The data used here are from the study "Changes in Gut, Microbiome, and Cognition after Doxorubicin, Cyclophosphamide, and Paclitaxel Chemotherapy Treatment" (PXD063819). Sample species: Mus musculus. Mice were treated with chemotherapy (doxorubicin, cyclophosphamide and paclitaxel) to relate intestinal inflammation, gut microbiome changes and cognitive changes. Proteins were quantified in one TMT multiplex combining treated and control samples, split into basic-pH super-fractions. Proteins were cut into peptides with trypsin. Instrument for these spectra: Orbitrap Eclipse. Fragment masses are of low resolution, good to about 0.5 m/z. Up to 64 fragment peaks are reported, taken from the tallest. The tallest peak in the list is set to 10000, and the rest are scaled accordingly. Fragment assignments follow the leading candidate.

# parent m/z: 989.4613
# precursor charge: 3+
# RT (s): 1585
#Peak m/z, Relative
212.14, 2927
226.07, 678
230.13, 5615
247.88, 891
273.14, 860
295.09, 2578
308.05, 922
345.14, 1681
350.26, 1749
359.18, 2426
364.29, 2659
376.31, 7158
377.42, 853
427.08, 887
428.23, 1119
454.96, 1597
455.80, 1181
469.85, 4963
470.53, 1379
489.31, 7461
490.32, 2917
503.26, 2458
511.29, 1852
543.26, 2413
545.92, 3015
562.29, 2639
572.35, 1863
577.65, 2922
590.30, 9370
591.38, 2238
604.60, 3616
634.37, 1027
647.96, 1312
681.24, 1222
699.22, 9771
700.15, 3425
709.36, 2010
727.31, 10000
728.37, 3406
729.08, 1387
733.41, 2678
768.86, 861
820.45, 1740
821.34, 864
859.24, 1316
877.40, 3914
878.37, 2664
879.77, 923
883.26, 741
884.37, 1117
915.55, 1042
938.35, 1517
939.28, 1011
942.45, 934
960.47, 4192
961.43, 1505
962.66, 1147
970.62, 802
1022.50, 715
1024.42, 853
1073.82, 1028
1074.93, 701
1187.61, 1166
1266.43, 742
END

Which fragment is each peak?
y_1 376.31; y_2 489.31; y_4 733.41; y_5 820.45; y_6 877.40; y_7 1024.42; b_1 345.14; b_3 503.26; b_4 590.30; b_5 727.31; b_5^2+ 364.29; b_7 938.35; b_7^2+ 469.85; b_8^2+ 543.26; b_14^2+ 915.55; b_17^2+ 1073.82; b_4-18 572.35; b_5-18 709.36; a_4 562.29; y_1 isotope 377.42; y_2 isotope 490.32; b_4 isotope 591.38; b_5 isotope 728.37; y_5 isotope 821.34; y_6 isotope 878.37; b_7 isotope 939.28

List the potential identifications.
(tmt)-DGTSHPNM(ox)C(cam)LQNDNLM(ox)GSEDLK(tmt)
Assignment confidence: 99%

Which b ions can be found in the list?
b1, b3, b4, b5, b7, b8, b14 and b17.

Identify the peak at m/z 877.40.
The peak at m/z 877.40 is y_6: the last 6 residues (GSEDLK), charge 1+.